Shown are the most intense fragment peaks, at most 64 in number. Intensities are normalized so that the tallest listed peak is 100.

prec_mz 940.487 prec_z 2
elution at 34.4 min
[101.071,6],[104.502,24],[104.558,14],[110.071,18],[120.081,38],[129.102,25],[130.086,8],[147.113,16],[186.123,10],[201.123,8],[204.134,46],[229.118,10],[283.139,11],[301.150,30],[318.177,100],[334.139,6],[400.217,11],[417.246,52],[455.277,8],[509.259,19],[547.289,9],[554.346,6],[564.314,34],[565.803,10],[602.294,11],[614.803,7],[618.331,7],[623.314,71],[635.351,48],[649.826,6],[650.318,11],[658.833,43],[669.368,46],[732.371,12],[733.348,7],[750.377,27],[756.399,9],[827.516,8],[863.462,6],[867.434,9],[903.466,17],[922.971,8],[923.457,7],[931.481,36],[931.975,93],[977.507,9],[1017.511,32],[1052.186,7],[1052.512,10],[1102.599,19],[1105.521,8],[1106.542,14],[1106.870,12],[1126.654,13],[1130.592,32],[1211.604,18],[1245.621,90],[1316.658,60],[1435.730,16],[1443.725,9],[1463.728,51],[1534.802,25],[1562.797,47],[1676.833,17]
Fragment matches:
147.113: y1+
204.134: y2+
318.177: y3+
417.246: y4+
564.314: y5+
635.351: y6+
750.377: y7+
863.462: y8+
977.507: y9+
1211.604: y11+
455.277: b4+
554.346: b5+
669.368: b6+
756.399: b7+
903.466: b8+
1017.511: b9+
509.259: b9++
1130.592: b10+
565.803: b10++
1245.621: b11+
623.314: b11++
1316.658: b12+
658.833: b12++
1463.728: b13+
732.371: b13++
1562.797: b14+
1676.833: b15+
867.434: b16++
129.102: y1-H2O+
130.086: y1-NH3+
186.123: y2-H2O+
301.150: y3-NH3+
400.217: y4-NH3+
547.289: y5-NH3+
618.331: y6-NH3+
733.348: y7-NH3+
614.803: b11-NH3++
649.826: b12-H2O++
650.318: b12-NH3++
1102.599: a10+
1435.730: a13+
1534.802: a14+
931.481: precursor-H2O++
931.975: precursor-NH3++
201.123: internal-ID-CO
229.118: internal-ID
334.139: internal-DAF
101.071: immonium Q
120.081: immonium F
Ranked matches:
* LGQRVDSFNIDAFVNGK (99%)
Formula: C83H130N24O26; Bond coverage: 13 of 16; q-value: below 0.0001; Protein: alpha-L-fucosidase (Amuc_0392, B2UNB9); Position in protein: 432-448

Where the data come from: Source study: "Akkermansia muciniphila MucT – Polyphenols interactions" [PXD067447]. Species of origin: Akkermansia muciniphila ATCC BAA-835. Sample conditions: strain: MucT (ATCC BAA-835); material: cells; medium: basal medium; treatment: vehicle control; time: 21 h. Peptides were generated by digestion with trypsin. For these measurements the instrument was Orbitrap Exploris 480 and fragmentation was done by HCD.